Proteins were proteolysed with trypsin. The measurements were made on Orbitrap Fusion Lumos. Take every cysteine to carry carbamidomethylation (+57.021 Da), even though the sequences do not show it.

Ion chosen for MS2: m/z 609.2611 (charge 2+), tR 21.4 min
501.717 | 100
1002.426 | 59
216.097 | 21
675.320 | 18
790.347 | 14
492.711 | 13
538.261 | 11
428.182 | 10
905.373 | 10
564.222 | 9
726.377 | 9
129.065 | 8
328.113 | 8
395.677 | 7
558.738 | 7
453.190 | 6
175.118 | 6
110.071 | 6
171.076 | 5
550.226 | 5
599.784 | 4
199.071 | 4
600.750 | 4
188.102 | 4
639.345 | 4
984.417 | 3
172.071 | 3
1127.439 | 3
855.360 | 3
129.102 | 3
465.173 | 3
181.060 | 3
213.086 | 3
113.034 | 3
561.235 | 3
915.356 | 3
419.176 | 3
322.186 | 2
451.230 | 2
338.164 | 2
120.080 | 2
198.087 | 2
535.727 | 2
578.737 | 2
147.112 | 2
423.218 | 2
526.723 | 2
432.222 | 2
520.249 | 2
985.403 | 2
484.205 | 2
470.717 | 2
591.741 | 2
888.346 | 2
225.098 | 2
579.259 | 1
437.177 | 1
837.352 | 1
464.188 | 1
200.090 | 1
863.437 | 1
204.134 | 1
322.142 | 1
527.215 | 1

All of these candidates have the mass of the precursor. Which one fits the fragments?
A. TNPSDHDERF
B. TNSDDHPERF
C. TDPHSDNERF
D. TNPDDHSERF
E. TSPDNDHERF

Pick D, TNPDDHSERF. The counts of b and y ions that match are 9 for A, 7 for B, 4 for C, 14 for D and 4 for E.

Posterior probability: 0.99
Peaks accounted for:
322.186,y2
451.230,y3
538.261,y4
675.320,y5
338.164,y5++
790.347,y6
395.677,y6++
905.373,y7
453.190,y7++
1002.426,y8
501.717,y8++
558.738,y9++
216.097,b2
526.723,b9++
520.249,y4-H2O
888.346,y7-NH3
984.417,y8-H2O
985.403,y8-NH3
492.711,y8-H2O++
550.226,y9-NH3++
198.087,b2-H2O
199.071,b2-NH3
188.102,a2
600.750,prec-NH3++
213.086,internal-PD
225.098,internal-HS
328.113,internal-PDD
465.173,internal-PDDH
110.071,immonium H
120.080,immonium F